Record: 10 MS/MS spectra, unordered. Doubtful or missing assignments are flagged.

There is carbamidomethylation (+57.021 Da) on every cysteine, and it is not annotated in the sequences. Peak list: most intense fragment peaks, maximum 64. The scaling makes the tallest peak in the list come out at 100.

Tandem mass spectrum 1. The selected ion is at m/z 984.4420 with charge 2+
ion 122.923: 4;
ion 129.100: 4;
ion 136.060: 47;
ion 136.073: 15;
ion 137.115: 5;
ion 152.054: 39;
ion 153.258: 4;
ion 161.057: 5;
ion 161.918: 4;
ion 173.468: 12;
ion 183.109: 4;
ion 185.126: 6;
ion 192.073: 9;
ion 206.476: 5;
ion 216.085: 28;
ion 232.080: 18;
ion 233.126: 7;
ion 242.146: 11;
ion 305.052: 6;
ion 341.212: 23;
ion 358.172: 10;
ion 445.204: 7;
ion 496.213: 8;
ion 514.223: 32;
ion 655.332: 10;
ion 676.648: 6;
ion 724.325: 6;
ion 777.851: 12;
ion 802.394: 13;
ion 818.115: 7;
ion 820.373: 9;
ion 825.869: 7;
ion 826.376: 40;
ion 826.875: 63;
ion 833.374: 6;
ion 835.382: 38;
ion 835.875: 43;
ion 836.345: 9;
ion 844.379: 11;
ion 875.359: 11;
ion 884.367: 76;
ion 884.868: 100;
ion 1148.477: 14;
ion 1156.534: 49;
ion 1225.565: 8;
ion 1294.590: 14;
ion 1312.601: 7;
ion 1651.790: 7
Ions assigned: 185.126 y_1 +R[Label:13C(6)15N(4)]; 242.146 y_2 +G; 341.212 y_3 +V; 655.332 y_6 +AQD; 802.394 y_7 +F; 1156.534 y_10 +PQE; 884.367 y_15^2; 1225.565 y_11-H3PO4; 1312.601 y_12-H3PO4; 835.382 y_15-H3PO4^2; 875.359 y_15-H2O^2; 183.109 b_2-H2O; 1148.477 b_10-H2O; 358.172 int. PPY; 445.204 int. SPPY; 136.073 imm. Y; 835.875 y_15-H3PO4^2+i; 884.868 y_15^2+i
Best candidate: LSPPYSS[Phospho]PQEFAQDVGR[Label:13C(6)15N(4)]
Assignment confidence: 0.90
Runners-up: LSPPYS[Phospho]SPQEFAQDVGR[Label:13C(6)15N(4)] (confidence 0.05)
Too few site-determining ions to place the modification firmly.
Mods: phosphorylation on S7 and a heavy SILAC label on R17
Chemical formula: C77[13C]6H125N18[15N]4O31P
Theoretical neutral mass: 1966.8701 Da
Mass error: -0.4 ppm
Backbone bonds with an ion: 7 of 16
Observed mass: 1966.869 Da

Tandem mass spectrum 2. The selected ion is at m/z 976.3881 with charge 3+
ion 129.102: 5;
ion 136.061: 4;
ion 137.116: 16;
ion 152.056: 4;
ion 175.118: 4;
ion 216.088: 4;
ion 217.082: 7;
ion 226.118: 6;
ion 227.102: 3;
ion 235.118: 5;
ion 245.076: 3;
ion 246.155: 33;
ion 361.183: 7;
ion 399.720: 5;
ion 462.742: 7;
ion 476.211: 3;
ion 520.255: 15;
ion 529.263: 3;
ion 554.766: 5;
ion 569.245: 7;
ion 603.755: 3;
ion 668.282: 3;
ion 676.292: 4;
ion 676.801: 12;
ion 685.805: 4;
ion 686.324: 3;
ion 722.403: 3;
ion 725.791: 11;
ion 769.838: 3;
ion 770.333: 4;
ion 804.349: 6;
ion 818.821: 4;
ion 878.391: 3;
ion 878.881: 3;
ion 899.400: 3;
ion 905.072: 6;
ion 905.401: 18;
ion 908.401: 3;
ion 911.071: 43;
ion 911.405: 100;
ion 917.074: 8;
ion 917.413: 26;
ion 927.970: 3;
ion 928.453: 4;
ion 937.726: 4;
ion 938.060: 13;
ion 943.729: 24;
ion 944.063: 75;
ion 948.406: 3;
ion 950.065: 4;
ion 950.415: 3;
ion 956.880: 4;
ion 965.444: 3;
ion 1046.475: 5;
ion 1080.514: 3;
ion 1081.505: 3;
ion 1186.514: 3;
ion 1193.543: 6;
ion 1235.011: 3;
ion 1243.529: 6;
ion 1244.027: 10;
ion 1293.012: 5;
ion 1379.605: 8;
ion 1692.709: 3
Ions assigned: 175.118 y_1 +R; 246.155 y_2 +A; 361.183 y_3 +D; 476.211 y_4 +D; 676.292 y_6 +AE; 804.349 y_7 +Q; 1046.475 y_9 +EI; 1193.543 y_10 +F; 1379.605 y_12 +GE; 399.720 b_8^2; 569.245 b_11^2 +GS[Phospho]D; 1692.709 y_15-H3PO4; 462.742 b_10-H3PO4^2; 520.255 b_11-H3PO4^2; 603.755 b_12-H3PO4^2; 668.282 b_13-H3PO4^2; 725.791 b_14-H3PO4^2; 818.821 b_16-H3PO4^2; 956.880 b_18-H3PO4^2; 1235.011 b_23-H3PO4^2; 943.729 prec-H3PO4^3; 944.063 prec-H3PO4^3+i
Best candidate: RGAASQARGS[Phospho]DS[Phospho]EDGEFEIQAEDDAR
Assignment confidence: 0.60
Runners-up: RGAAS[Phospho]QARGSDS[Phospho]EDGEFEIQAEDDAR (confidence 0.35)
Too few site-determining ions to place the modification firmly.
Observed mass: 2926.142 Da

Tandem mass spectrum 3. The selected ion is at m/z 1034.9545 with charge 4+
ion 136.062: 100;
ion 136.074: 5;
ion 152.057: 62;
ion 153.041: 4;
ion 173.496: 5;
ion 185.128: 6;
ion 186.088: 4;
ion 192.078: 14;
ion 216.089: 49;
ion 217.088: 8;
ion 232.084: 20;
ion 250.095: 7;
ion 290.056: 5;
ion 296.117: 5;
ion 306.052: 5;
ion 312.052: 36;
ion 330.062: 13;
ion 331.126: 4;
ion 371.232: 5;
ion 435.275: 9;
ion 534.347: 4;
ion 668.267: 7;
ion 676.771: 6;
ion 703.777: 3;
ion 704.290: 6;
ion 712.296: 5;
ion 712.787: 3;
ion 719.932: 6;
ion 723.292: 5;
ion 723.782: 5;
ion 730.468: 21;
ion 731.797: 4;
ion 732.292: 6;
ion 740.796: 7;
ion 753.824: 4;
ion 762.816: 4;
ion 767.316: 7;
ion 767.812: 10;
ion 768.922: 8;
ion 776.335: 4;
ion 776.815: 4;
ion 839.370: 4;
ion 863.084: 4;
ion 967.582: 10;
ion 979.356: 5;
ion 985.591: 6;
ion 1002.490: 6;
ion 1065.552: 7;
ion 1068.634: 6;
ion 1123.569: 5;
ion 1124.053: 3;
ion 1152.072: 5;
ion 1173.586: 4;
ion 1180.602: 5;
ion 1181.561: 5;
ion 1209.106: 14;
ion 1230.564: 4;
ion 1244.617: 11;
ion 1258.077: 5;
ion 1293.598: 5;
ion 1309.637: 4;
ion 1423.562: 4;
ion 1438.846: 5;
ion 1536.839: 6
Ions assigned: no assignments
Best candidate: unknown
Observed mass: 4135.789 Da

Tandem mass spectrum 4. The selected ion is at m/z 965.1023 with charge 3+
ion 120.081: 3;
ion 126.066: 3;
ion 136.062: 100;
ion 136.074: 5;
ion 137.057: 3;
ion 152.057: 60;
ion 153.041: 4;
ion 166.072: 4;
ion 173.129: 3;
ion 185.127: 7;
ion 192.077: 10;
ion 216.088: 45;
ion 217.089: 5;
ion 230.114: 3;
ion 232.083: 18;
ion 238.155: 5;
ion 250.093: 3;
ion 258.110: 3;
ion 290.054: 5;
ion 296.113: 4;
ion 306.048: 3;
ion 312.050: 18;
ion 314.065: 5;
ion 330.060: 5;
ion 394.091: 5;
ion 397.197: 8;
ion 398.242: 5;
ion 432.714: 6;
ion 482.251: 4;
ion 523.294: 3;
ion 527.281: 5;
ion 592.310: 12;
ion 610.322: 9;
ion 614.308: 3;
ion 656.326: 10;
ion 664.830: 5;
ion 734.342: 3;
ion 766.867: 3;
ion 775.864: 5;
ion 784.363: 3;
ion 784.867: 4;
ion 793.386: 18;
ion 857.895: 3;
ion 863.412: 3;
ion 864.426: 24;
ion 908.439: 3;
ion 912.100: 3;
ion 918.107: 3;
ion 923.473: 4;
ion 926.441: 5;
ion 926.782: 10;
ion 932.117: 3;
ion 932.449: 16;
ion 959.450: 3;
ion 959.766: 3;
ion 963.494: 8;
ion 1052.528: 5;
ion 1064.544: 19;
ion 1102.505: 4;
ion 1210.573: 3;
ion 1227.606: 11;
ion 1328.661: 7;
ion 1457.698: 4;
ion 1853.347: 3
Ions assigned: 185.127 y_1 +R[Label:13C(6)15N(4)]; 398.242 y_3 +NV; 527.281 y_4 +E; 656.326 y_5 +E; 793.386 y_6 +H; 397.197 y_6^2; 864.426 y_7 +A; 432.714 y_7^2; 963.494 y_8 +V; 482.251 y_8^2; 1064.544 y_9 +T; 1227.606 y_10 +Y; 614.308 y_10^2; 1328.661 y_11 +T; 664.830 y_11^2; 1457.698 y_12 +E; 1102.505 y_19^2; 238.155 b_2 +R[Label:13C(6)15N(4)]A; 523.294 b_5 +PST; 863.412 y_15-H2O^2; 592.310 b_6-H3PO4; 923.473 b_9-H3PO4; 1210.573 b_12-H3PO4; 734.342 b_14-H3PO4^2; 784.867 b_15-H3PO4^2; 932.449 prec-H3PO4^3; 120.081 imm. F; 136.074 imm. Y
Best candidate: R[Label:13C(6)15N(4)]APSTS[Phospho]PSFEGTQETYTVAHEENVR[Label:13C(6)15N(4)]
Assignment confidence: 0.45
Runners-up: R[Label:13C(6)15N(4)]APSTSPS[Phospho]FEGTQETYTVAHEENVR[Label:13C(6)15N(4)] (confidence 0.40); R[Label:13C(6)15N(4)]APSTSPSFEGT[Phospho]QETYTVAHEENVR[Label:13C(6)15N(4)] (confidence 0.10)
Too few site-determining ions to place the modification firmly.
Observed mass: 2892.285 Da

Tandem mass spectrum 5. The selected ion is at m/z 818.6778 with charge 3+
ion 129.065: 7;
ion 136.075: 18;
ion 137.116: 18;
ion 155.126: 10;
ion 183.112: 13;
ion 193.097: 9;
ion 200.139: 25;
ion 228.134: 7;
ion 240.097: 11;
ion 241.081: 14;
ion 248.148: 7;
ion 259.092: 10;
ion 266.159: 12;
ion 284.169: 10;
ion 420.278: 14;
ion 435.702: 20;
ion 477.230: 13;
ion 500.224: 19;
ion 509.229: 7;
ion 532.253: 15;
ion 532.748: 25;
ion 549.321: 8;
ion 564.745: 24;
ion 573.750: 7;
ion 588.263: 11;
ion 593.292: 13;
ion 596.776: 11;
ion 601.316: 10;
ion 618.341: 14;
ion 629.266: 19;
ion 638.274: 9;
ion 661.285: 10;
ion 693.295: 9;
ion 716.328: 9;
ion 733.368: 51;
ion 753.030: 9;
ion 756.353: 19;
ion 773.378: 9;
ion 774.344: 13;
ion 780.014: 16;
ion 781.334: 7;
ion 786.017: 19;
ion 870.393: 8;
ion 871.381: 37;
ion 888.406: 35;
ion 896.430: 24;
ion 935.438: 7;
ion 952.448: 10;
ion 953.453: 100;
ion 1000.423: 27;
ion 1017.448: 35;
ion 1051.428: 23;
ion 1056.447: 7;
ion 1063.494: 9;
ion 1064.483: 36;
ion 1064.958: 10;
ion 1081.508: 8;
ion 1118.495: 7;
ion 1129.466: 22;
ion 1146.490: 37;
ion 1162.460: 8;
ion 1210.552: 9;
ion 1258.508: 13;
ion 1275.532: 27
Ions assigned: 155.126 y_1 +K[Label:13C(6)15N(2)]; 284.169 y_2 +E; 420.278 y_3 +K[Label:13C(6)15N(2)]; 549.321 y_4 +E; 1051.428 y_8; 228.134 b_2 +QV; 248.148 b_4^2 +TR[Label:13C(6)15N(4)]; 773.378 b_6 +DY; 888.406 b_7 +D; 1017.448 b_8 +E; 509.229 b_8^2; 1146.490 b_9 +E; 573.750 b_9^2; 1275.532 b_10 +E; 638.274 b_10^2; 137.116 y_1-H2O; 266.159 y_2-H2O; 618.341 y_5-H3PO4; 733.368 y_6-H3PO4; 896.430 y_7-H3PO4; 953.453 y_8-H3PO4; 477.230 y_8-H3PO4^2; 1081.508 y_9-H3PO4; 1162.460 y_9-NH3; 1210.552 y_10-H3PO4; 1064.958 y_17-H3PO4^2; 593.292 b_5-NH3; 756.353 b_6-NH3; 870.393 b_7-H2O; 871.381 b_7-NH3; 435.702 b_7-H2O^2; 1000.423 b_8-NH3; 500.224 b_8-H2O^2; 1129.466 b_9-NH3; 564.745 b_9-H2O^2; 1258.508 b_10-NH3; 629.266 b_10-H2O^2; 693.295 b_11-H2O^2; 200.139 a_2; 1118.495 a_9; 786.017 prec-H3PO4^3; 241.081 int. EE-H2O; 259.092 int. EE; 136.075 imm. Y
Best candidate: QVTR[Label:13C(6)15N(4)]DYDEEEQGYDS[Phospho]EK[Label:13C(6)15N(2)]EK[Label:13C(6)15N(2)]
Assignment confidence: 0.99
Runners-up: none close
Mods: a heavy SILAC label on R4, phosphorylation on S15, a heavy SILAC label on K17 and a heavy SILAC label on K19
Chemical formula: C79[13C]18H147N18[15N]8O45P
Theoretical neutral mass: 2453.0118 Da
Mass error: -0.1 ppm
Backbone bonds with an ion: 12 of 18
Observed mass: 2453.012 Da

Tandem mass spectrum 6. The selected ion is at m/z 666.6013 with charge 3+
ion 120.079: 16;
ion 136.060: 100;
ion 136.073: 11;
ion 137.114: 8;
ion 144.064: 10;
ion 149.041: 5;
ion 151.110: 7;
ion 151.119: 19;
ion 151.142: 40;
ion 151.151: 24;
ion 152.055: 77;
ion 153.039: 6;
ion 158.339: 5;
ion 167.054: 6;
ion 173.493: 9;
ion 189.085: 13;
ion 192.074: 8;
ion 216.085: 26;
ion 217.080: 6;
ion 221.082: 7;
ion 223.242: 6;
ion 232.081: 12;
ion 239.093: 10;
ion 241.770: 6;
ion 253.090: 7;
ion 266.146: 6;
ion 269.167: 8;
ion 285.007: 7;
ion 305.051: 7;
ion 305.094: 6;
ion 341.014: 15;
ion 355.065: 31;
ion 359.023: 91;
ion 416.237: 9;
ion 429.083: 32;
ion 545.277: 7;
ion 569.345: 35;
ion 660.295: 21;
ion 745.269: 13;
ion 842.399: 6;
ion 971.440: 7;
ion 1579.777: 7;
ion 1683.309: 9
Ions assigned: no assignments
Best candidate: unknown
Observed mass: 1996.782 Da

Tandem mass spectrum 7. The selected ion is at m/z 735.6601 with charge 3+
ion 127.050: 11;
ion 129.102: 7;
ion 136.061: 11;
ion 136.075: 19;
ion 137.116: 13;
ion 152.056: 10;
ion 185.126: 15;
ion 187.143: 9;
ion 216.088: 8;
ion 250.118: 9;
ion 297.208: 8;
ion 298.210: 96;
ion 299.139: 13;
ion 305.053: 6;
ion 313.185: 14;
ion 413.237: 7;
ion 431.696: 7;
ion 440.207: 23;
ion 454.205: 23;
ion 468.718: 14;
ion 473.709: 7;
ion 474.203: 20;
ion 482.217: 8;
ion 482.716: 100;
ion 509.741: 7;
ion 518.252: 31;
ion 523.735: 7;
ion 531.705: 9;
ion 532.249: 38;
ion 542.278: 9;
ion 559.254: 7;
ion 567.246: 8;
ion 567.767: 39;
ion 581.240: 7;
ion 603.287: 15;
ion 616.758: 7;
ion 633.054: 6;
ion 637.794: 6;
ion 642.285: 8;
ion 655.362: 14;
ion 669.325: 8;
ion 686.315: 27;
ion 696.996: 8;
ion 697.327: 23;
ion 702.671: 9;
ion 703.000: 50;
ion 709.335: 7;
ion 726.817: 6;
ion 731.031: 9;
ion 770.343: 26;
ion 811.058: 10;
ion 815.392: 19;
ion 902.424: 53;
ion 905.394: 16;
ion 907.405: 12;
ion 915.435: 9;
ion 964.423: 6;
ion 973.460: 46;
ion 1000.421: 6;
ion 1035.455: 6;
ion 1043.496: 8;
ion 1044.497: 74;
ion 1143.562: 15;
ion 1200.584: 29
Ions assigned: 185.126 y_1 +R[Label:13C(6)15N(4)]; 298.210 y_2 +L; 413.237 y_3 +D; 542.278 y_4 +E; 655.362 y_5 +L; 815.392 y_6 +C; 902.424 y_7 +S; 973.460 y_8 +A; 1044.497 y_9 +A; 1143.562 y_10 +V; 1200.584 y_11 +G; 669.325 y_12^2 +H; 964.423 y_16^2; 531.705 b_8^2; 581.240 b_9^2 +V; 616.758 b_10^2 +A; 915.435 y_16-H3PO4^2; 642.285 b_5-H3PO4; 770.343 b_6-H3PO4; 907.405 b_7-H3PO4; 454.205 b_7-H3PO4^2; 482.716 b_8-H3PO4^2; 532.249 b_9-H3PO4^2; 567.767 b_10-H3PO4^2; 603.287 b_11-H3PO4^2; 726.817 b_13-H3PO4^2; 905.394 b_16-H3PO4^2; 250.118 a_2; 703.000 prec-H3PO4^3; 136.075 imm. Y
Best candidate: NYS[Phospho]R[Label:13C(6)15N(4)]EQHGVAASCLEDLR[Label:13C(6)15N(4)]
Assignment confidence: 0.99
Runners-up: none close
Mods: phosphorylation on S3, a heavy SILAC label on R4 and a heavy SILAC label on R18
Chemical formula: C74[13C]12H138N21[15N]8O34PS
Theoretical neutral mass: 2203.9585 Da
Mass error: +0.0 ppm
Backbone bonds with an ion: 13 of 17
Observed mass: 2203.958 Da

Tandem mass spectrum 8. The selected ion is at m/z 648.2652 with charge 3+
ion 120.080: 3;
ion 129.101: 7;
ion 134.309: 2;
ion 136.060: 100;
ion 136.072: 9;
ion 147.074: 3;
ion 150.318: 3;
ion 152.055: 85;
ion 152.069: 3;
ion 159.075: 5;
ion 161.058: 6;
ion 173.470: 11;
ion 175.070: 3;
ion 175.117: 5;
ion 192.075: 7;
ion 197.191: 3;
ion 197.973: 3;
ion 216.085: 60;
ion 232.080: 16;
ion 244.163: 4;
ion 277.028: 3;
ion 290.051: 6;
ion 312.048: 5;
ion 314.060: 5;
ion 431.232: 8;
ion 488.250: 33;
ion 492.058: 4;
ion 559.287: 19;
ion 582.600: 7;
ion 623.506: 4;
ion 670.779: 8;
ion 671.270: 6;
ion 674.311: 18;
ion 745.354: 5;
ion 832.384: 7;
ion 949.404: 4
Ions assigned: no assignments
Best candidate: no reliable match
Observed mass: 1941.774 Da

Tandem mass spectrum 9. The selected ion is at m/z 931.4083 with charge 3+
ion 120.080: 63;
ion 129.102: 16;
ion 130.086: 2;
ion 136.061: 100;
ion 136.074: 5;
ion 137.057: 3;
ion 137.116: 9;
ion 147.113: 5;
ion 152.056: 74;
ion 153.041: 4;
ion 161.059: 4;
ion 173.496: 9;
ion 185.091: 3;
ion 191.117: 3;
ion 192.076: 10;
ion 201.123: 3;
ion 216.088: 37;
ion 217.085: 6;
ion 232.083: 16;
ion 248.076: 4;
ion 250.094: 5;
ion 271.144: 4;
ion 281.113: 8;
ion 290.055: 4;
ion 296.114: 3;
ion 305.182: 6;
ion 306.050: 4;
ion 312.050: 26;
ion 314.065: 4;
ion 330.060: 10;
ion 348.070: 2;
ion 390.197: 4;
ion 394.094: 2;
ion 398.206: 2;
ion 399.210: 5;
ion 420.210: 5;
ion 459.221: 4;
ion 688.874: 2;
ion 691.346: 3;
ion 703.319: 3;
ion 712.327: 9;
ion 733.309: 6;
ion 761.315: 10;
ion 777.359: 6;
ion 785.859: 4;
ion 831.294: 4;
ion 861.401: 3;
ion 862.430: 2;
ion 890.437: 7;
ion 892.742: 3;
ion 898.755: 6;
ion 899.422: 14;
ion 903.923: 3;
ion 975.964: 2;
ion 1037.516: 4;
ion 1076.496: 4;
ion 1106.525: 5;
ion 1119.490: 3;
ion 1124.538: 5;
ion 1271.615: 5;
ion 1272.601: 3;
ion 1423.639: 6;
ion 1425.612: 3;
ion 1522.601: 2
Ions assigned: 147.113 y_1 +K; 305.182 y_3 +SA; 420.210 y_4 +D; 831.294 y_7 +S[Phospho]ED; 761.315 y_13^2; 459.221 b_4; 777.359 b_7 +FGN; 890.437 b_8 +L; 1037.516 b_9 +F; 1124.538 b_10 +S; 1271.615 b_11 +F; 129.102 y_1-H2O; 130.086 y_1-NH3; 201.123 y_2-NH3; 733.309 y_7-H3PO4; 861.401 y_8-H3PO4; 1076.496 y_10-H3PO4; 1423.639 y_13-H3PO4; 712.327 y_13-H3PO4^2; 785.859 y_14-H3PO4^2; 1106.525 b_10-H2O; 898.755 prec-H3PO4^3; 691.346 int. PSYSQK; 120.080 imm. F; 136.074 imm. Y; 1272.601 b_11+i
Best candidate: KSQDFGNLFSFPSYSQKS[Phospho]EDDSAK
Assignment confidence: 0.95
Runners-up: none close
Mods: phosphorylation on S18
Chemical formula: C119H175N30O46P
Theoretical neutral mass: 2791.2014 Da
Mass error: +0.6 ppm
Backbone bonds with an ion: 10 of 23
Observed mass: 2791.203 Da

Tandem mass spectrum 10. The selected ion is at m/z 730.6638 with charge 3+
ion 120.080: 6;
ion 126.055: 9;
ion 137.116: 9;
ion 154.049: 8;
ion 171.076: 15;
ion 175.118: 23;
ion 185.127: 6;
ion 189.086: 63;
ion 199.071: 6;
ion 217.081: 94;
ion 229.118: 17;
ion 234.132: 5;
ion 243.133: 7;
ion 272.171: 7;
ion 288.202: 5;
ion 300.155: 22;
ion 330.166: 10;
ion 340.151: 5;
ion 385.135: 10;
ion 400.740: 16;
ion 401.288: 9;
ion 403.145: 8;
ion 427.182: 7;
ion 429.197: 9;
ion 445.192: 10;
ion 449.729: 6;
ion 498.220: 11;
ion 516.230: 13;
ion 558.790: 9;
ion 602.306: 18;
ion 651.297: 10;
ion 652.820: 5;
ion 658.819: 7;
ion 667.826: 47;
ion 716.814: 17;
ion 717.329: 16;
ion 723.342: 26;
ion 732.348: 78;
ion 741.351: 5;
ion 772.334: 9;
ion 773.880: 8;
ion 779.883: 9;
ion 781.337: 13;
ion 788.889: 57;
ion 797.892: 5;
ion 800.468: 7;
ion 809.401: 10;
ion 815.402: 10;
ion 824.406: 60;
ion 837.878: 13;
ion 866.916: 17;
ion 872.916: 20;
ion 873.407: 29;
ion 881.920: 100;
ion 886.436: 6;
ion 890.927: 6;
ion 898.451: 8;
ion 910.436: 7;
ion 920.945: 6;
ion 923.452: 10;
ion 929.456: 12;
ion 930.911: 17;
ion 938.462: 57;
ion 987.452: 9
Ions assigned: 175.118 y_1 +R; 288.202 y_2 +I; 401.288 y_3 +L; 898.451 y_7; 449.729 y_7^2; 651.297 y_11^2; 716.814 y_12^2 +M; 781.337 y_13^2 +E; 837.878 y_14^2 +L; 930.911 y_16^2 +DA; 987.452 y_17^2 +I; 217.081 b_2 +SE; 330.166 b_3 +I; 445.192 b_4 +D; 516.230 b_5 +A; 800.468 y_7-H3PO4; 400.740 y_7-H3PO4^2; 558.790 y_10-H3PO4^2; 602.306 y_11-H3PO4^2; 667.826 y_12-H3PO4^2; 732.348 y_13-H3PO4^2; 772.334 y_13-H2O^2; 788.889 y_14-H3PO4^2; 824.406 y_15-H3PO4^2; 881.920 y_16-H3PO4^2; 938.462 y_17-H3PO4^2; 199.071 b_2-H2O; 427.182 b_4-H2O; 498.220 b_5-H2O; 189.086 a_2; 185.127 int. AL; 229.118 int. ID; 243.133 int. EI; 300.155 int. IDA; 429.197 int. EIDA
Best candidate: SEIDALEMSSNDS[Phospho]RSSLIR
Assignment confidence: 0.35
Runners-up: SEIDALEMSSNDSRSS[Phospho]LIR (confidence 0.30); SEIDALEMSSNDSRS[Phospho]SLIR (confidence 0.30)
Too few site-determining ions to place the modification firmly.
Observed mass: 2188.970 Da

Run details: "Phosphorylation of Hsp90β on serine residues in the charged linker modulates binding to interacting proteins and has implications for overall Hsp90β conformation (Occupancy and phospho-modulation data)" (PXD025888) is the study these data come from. The sample was sourced from Homo sapiens. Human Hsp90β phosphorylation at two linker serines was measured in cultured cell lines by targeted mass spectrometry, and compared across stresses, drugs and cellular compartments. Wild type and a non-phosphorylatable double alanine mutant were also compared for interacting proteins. Data were collected on Orbitrap Fusion.